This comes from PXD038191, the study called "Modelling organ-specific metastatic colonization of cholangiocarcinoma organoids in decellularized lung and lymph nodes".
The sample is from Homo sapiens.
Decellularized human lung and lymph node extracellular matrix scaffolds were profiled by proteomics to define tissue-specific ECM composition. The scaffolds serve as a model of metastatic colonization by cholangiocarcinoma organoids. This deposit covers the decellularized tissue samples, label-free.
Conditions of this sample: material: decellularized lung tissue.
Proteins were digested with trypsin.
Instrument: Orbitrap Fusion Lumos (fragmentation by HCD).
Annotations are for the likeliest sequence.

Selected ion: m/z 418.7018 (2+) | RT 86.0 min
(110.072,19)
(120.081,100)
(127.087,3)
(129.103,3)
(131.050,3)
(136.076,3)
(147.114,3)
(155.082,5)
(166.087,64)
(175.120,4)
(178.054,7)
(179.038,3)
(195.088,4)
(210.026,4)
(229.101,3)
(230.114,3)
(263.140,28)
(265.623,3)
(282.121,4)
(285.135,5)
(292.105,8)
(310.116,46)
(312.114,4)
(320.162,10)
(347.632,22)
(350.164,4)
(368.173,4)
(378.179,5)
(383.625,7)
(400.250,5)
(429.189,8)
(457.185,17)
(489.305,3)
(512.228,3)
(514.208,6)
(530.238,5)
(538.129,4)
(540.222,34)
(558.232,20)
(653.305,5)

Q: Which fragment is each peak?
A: 166.087 -> y1 +F; 310.116 -> b3 +DGH; 457.185 -> b4 +F; 558.232 -> b5 +T; 292.105 -> b3-H2O; 540.222 -> b5-H2O; 653.305 -> b6-H2O; 282.121 -> a3; 429.189 -> a4; 530.238 -> a5; 195.088 -> GH internal; 285.135 -> HF internal; 110.072 -> imm. H; 120.081 -> imm. F

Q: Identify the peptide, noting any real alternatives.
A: DGHFTLF [90%]

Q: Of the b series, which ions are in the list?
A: b3, b4 and b5.

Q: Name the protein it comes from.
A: Periostin (POSTN, Q15063), residues 266 to 272.